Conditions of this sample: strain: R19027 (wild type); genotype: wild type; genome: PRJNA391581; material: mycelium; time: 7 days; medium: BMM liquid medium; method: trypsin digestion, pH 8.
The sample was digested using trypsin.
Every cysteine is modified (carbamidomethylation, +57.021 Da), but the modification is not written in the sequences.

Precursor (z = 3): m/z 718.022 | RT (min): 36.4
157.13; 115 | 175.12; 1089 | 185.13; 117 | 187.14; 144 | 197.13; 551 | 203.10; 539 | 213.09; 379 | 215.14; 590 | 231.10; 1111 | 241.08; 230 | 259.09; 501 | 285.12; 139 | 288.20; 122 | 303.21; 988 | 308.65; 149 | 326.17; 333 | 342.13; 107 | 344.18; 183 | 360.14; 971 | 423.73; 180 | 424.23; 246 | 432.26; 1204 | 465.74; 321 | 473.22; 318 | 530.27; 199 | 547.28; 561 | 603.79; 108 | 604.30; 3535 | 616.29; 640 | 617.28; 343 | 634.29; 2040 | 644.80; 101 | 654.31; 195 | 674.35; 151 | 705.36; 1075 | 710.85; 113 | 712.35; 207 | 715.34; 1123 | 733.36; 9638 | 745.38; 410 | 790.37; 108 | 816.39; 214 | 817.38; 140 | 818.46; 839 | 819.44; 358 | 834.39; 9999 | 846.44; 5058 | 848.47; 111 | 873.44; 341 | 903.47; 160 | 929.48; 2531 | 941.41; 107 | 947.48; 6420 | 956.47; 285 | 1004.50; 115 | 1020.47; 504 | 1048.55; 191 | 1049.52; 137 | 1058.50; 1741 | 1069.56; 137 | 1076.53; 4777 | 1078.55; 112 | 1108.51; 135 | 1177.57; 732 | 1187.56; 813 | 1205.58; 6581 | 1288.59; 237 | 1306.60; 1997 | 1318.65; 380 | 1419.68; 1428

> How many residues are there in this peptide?
18 residues.

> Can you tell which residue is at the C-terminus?
The residue is arginine (R).

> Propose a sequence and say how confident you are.
RFENSVITEEITEGDEKR
Probability correct: 99%

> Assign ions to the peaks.
175.12 = y1, 303.21 = y2, 432.26 = y3, 547.28 = y4, 604.30 = y5, 834.39 = y7, 1306.60 = y11, 634.29 = b5, 733.36 = b6, 846.44 = b7, 423.73 = b7²⁺, 947.48 = b8, 1076.53 = b9, 1205.58 = b10, 1318.65 = b11, 1419.68 = b12, 530.27 = y4-NH3, 816.39 = y7-H2O, 817.38 = y7-NH3, 1058.50 = y9-H2O, 1288.59 = y11-H2O, 644.80 = y11-H2O²⁺, 616.29 = b5-H2O, 308.65 = b5-H2O²⁺, 715.34 = b6-H2O, 929.48 = b8-H2O, 465.74 = b8-NH3²⁺, 1187.56 = b10-H2O, 705.36 = a6, 712.35 = p-NH3³⁺, 187.14 = internal-IT-CO, 197.13 = internal-IT-H2O, 203.10 = internal-TE-CO, 213.09 = internal-TE-H2O, 215.14 = internal-IT, 231.10 = internal-TE, 241.08 = internal-EE-H2O, 259.09 = internal-EE, 326.17 = internal-ITE-H2O, 344.18 = internal-ITE, 360.14 = internal-TEE, 473.22 = internal-ITEE

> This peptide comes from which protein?
Biotin carboxylase (SMACR_09567, A0A8S8ZG96), residues 1693 to 1710.

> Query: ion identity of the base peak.
m/z 834.39 is labelled y7, which refers to the last 7 residues (TEGDEKR), charge 1+.

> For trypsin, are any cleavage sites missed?
2, namely after R1 and K17.

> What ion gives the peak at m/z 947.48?
At m/z 947.48 the ion is b8, which denotes the first 8 residues (RFENSVIT), charge 1+.